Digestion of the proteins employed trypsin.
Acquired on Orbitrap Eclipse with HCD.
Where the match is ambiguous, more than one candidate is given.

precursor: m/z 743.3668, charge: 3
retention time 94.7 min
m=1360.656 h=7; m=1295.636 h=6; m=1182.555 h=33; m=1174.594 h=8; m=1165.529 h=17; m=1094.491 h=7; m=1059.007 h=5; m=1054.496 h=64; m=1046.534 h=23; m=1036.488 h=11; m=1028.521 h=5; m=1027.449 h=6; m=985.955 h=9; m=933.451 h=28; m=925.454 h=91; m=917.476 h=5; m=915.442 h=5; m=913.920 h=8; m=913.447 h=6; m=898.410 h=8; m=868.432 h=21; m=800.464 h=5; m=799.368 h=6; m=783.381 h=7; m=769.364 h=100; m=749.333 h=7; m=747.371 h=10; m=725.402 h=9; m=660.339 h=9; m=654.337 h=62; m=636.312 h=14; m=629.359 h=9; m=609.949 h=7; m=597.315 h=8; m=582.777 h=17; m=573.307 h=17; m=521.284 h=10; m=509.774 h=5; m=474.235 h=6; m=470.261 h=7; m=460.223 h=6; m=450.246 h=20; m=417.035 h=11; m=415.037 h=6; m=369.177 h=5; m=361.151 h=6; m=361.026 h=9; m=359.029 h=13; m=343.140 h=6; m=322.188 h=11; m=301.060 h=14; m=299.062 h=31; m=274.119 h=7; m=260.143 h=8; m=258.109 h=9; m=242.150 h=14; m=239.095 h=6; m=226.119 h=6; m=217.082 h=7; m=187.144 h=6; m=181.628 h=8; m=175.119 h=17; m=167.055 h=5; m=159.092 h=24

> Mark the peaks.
[(175.119, "y1 +R"), (322.188, "y2 +F"), (450.246, "y3 +Q"), (597.315, "y4 +F"), (654.337, "y5 +G"), (769.364, "y6 +D"), (868.432, "y7 +V"), (925.454, "y8 +G"), (1054.496, "y9 +E"), (1182.555, "y10 +Q"), (1295.636, "y11 +L"), (260.143, "b2 +MK"), (460.223, "b4 +EA"), (573.307, "b5 +L"), (660.339, "b6 +S"), (747.371, "b7 +S"), (933.451, "b8 +W"), (1046.534, "b9 +L"), (1174.594, "b10 +Q"), (1360.656, "b12 +EG"), (1036.488, "y9-18"), (1165.529, "y10-17"), (582.777, "y10-18^2"), (915.442, "b8-18"), (1028.521, "b9-18"), (242.150, "int LQ"), (258.109, "int QE"), (274.119, "int SW"), (343.140, "int SSW-18"), (361.151, "int SSW"), (474.235, "int LSSW"), (159.092, "imm. W")]

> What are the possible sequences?
MKEALSSWLQEGVDGFQFR (almost certain)

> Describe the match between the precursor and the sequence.
The computed m/z is 743.3650; the error is therefore +2.4 ppm.

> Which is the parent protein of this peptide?
Amino acid transporter heavy chain SLC3A2 (A0A8C2QQ95), residues 265 to 283; the same sequence is also encoded elsewhere (other genes: 3).

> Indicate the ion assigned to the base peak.
The identity of the m/z 769.364 peak is y6: the last 6 residues (DGFQFR), charge 1+.